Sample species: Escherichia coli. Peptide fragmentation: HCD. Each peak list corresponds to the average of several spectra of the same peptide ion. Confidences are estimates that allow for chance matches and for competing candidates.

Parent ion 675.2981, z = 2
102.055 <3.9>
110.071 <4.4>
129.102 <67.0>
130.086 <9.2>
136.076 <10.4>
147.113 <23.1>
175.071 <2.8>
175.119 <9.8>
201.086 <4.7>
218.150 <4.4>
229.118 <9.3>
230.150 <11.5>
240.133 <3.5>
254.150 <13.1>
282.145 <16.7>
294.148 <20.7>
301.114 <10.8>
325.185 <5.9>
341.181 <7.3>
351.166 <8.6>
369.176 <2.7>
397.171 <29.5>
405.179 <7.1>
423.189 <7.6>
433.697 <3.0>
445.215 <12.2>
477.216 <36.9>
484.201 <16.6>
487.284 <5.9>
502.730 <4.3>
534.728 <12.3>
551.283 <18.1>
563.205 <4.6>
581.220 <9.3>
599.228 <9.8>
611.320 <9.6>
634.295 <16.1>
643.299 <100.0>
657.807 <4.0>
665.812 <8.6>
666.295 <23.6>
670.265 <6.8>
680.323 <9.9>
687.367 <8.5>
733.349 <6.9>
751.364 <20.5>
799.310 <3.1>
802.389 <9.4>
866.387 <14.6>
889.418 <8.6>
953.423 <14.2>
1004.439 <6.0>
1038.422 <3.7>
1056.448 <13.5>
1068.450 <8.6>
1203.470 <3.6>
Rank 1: Q[Gln->pyro-Glu]GLDSDAEKEM[Oxidation]K (prob. 0.99)
Modifications: cyclisation to pyroglutamate on Q1 and oxidation on M11
Calculated monoisotopic mass: 1348.5817 Da
Protein: Thiol:disulfide interchange protein DsbC (dsbC, P0AEG6)
Matched peaks:
  147.113 y1
  294.148 y2
  423.189 y3
  551.283 y4
  680.323 y5
  751.364 y6
  866.387 y7
  433.697 y7(2+)
  953.423 y8
  477.216 y8(2+)
  1068.450 y9
  534.728 y9(2+)
  282.145 b3
  397.171 b4
  484.201 b5
  599.228 b6
  670.265 b7
  799.310 b8
  1056.448 b10
  1203.470 b11
  129.102 y1-H2O
  130.086 y1-NH3
  230.150 y2-CH4SO
  405.179 y3-H2O
  487.284 y4-CH4SO
  687.367 y6-CH4SO
  733.349 y6-H2O
  802.389 y7-CH4SO
  889.418 y8-CH4SO
  445.215 y8-CH4SO(2+)
  1004.439 y9-CH4SO
  502.730 y9-CH4SO(2+)
  581.220 b6-H2O
  1038.422 b10-H2O
  254.150 a3
  369.176 a4
  643.299 precursor-CH4SO(2+)
  666.295 precursor-H2O(2+)
  201.086 internal AE
  229.118 internal LD
  102.055 immonium E